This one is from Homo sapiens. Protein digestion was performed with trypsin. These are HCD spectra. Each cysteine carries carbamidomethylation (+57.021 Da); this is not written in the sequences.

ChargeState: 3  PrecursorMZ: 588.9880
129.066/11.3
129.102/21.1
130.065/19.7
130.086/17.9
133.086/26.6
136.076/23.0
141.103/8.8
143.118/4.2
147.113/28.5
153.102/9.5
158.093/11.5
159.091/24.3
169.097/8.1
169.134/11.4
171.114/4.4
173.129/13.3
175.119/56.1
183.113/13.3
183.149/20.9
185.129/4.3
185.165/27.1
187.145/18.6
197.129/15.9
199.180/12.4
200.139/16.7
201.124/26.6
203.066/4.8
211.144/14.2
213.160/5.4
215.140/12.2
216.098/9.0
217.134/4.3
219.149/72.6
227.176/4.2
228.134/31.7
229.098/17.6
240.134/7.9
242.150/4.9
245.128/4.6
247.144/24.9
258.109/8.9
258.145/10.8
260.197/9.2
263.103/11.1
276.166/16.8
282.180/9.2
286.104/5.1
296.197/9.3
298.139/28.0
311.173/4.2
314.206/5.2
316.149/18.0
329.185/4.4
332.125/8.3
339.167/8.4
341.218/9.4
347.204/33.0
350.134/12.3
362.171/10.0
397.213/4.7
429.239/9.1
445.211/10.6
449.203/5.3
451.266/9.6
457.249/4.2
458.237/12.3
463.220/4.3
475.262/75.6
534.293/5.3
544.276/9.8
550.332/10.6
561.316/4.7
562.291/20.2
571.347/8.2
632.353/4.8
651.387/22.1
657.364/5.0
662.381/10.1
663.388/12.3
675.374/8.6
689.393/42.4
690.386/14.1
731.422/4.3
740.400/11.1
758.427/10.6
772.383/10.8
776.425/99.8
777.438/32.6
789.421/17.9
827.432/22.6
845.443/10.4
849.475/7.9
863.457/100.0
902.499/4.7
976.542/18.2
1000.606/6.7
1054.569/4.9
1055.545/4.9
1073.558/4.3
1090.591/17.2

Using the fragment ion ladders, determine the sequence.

For the precursor at m/z 588.9880 in charge state 3+, the neutral mass is 1763.942 Da.

Beginning at water plus a proton (19.018), read the y ions from the C-terminus:
y1 175.119: +156.101 = R
y2 276.166: +101.047 = T
y3 347.204: +71.038 = A
y4 475.262: +128.058 = Q
y6 689.393: +214.131 = a gap that fits L/I + T (order open)
y7 776.425: +87.032 = S
y8 863.457: +87.032 = S
y9 976.542: +113.085 = L/I
y10 1090.591: +114.049 = N
Delta mass, final y ion to intact peptide (MH+): 674.36 = residues left unassigned

b ladder as read from the N-terminus, with a proton (1.007) as the base:
b2 247.144: +246.137 = a gap that fits F + V (order open)
b3 362.171: +115.027 = D
b4 449.203: +87.032 = S
b5 562.291: +113.088 = L/I
b6 675.374: +113.083 = L/I
b7 789.421: +114.047 = N
b8 902.499: +113.078 = L/I

That gives <gap 246.137>DSLLNLSS<gap 214.131>QATR; these steps do not settle the rest. Mass does not tell L from I, so L stands for either.

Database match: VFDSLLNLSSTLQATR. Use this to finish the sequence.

- VF: calculated 246.137, observed 246.137
- TL: calculated 214.132, observed 214.131
Peptide mass: 1763.942 Da (calculated).

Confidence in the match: 0.99
Peak identities:
y8: 863.457
y7: 776.425
y4: 475.262
a2: 219.149
y1: 175.119
y6: 689.393
y3: 347.204
int. LN: 228.134
int. DSL-H2O: 298.139
int. SL: 201.124
b2: 247.144
b5: 562.291
int. TL-CO: 187.145
y9: 976.542
int. DSL: 316.149
b7: 789.421
y10: 1090.591
y2: 276.166
int. LN-CO: 200.139
int. TL-H2O: 197.129
int. SL-CO: 173.129
int. SL-H2O: 183.113
int. LL-CO: 199.180
y4-NH3: 458.237
int. FDS: 350.134
int. TL: 215.140
y1-NH3: 158.093
int. FD: 263.103
b7-NH3: 772.383
y8-H2O: 845.443
b3: 362.171
b5-H2O: 544.276
int. LLN: 341.218
int. SLL-H2O: 296.197
b6: 675.374
int. FDS-H2O: 332.125
a5: 534.293
b4: 449.203
int. SLL: 314.206
b6-H2O: 657.364
int. LQ: 242.150
int. DS: 203.066
b8: 902.499
int. FDSL: 463.220
y10-NH3: 1073.558
int. LL: 227.176
y4-H2O: 457.249